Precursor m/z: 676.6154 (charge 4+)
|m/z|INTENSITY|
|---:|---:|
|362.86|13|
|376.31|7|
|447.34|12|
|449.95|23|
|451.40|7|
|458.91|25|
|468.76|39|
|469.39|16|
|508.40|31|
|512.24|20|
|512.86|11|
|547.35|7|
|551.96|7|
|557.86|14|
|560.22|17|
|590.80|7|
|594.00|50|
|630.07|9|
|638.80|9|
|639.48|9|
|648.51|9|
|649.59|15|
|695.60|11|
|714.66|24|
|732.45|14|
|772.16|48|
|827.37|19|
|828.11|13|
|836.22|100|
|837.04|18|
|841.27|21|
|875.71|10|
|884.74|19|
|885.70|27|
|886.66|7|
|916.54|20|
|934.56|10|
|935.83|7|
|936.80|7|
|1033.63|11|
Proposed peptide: (itraq8)-AAIGDTTVQDIQYSP(ox)DTRK(itraq8) [low, 60%]; or other [low, 40%]
Measured neutral mass: 2702.432 Da
Matched peaks: b1 376.31 | b2 447.34 | y1 451.40 | y5 2+ 468.76 | y11 3+ 557.86 | b3 560.22 | y12 3+ 590.80 | y7 2+ 594.00 | b10-H2O 2+ 630.07 | b10 2+ 638.80 | b11 2+ 695.60 | y9 2+ 714.66 | b5 732.45 | y10 2+ 772.16 | y11 2+ 836.22 | b13 2+ 841.27 | b14-H2O 2+ 875.71 | b14 2+ 884.74 | y12 2+ 885.70 | b7-H2O 916.54 | b7 934.56 | y13 2+ 935.83 | b8 1033.63

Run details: Sample species: Rattus rattus. Proteins digested, iTRAQ 8-plex labelled, pooled, fractionated by liquid chromatography (fractions each run separately), analysed by LC-MS/MS on LTQ Orbitrap Velos. The sample: material: INS-1E insulinoma cells; strain: INS-1E. The proteins were cleaved with trypsin. Mass spectrometer: LTQ Orbitrap Velos. Fragmentation method: CID. MS2 resolution: low (0.5 m/z tolerance).